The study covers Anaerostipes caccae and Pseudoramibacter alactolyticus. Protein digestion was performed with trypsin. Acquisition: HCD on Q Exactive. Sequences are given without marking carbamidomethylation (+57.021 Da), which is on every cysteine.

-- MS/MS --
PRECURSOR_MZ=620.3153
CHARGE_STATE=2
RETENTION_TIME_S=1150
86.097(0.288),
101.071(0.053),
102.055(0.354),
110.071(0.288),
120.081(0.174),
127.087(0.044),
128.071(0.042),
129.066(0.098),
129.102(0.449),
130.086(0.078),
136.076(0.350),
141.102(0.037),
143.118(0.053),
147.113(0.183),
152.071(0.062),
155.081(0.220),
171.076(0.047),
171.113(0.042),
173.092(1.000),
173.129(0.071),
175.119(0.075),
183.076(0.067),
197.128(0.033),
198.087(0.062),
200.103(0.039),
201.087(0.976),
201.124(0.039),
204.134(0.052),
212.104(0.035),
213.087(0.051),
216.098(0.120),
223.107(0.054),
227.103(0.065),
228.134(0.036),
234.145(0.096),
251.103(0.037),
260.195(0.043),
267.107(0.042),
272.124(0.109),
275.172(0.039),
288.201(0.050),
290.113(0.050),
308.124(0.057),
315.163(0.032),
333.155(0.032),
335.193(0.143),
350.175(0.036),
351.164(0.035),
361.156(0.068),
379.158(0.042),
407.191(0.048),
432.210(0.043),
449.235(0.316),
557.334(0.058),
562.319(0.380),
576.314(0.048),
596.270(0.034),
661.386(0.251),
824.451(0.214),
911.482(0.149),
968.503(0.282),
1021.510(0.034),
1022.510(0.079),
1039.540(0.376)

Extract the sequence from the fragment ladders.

The precursor, m/z 620.3153 with charge state 2+, has neutral mass 1238.616 Da.

y series | from C-terminus | start H2O + H+ (19.018):
y1 147.113: +128.095 = K
y2 234.145: +87.032 = S
y3 335.193: +101.048 = T
y4 449.235: +114.042 = N
y5 562.319: +113.084 = L/I
y6 661.386: +99.067 = V
y7 824.451: +163.065 = Y
y8 911.482: +87.031 = S
y9 968.503: +57.021 = G
y10 1039.540: +71.037 = A
From the final y ion to the whole peptide (MH+): 200.08 = a gap that may be A + E (this step gives no order)

Take a proton (1.007) as the start and read the b series from the N-terminus:
b2 201.087: +200.080 = a gap that may be A + E (this step gives no order)
b3 272.124: +71.037 = A

Result: [200.080]AGSYVLNTSK, incomplete where a mass is shown. L is written for L/I.

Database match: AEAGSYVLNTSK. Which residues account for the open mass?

Gap 200.080 -> AE (200.080)
Calculated mass 1238.614 Da; observed 1238.616 Da.

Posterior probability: 0.99
Peaks accounted for:
m/z 86.097: immonium L/I
m/z 101.071: internal AG-CO
m/z 102.055: immonium E
m/z 129.066: internal AG
m/z 129.102: y(1)-H2O
m/z 130.086: y(1)-NH3
m/z 136.076: immonium Y
m/z 147.113: y(1)
m/z 173.092: a(2)
m/z 183.076: b(2)-H2O
m/z 198.087: internal NT-H2O
m/z 201.087: b(2)
m/z 216.098: internal NT
m/z 223.107: internal SY-CO
m/z 228.134: internal LN
m/z 234.145: y(2)
m/z 251.103: internal SY
m/z 272.124: b(3)
m/z 290.113: internal GSY-H2O
m/z 308.124: internal GSY
m/z 335.193: y(3)
m/z 379.158: internal AGSY
m/z 407.191: internal GSYV
m/z 432.210: y(4)-NH3
m/z 449.235: y(4)
m/z 562.319: y(5)
m/z 661.386: y(6)
m/z 824.451: y(7)
m/z 911.482: y(8)
m/z 968.503: y(9)
m/z 1022.510: y(10)-NH3
m/z 1039.540: y(10)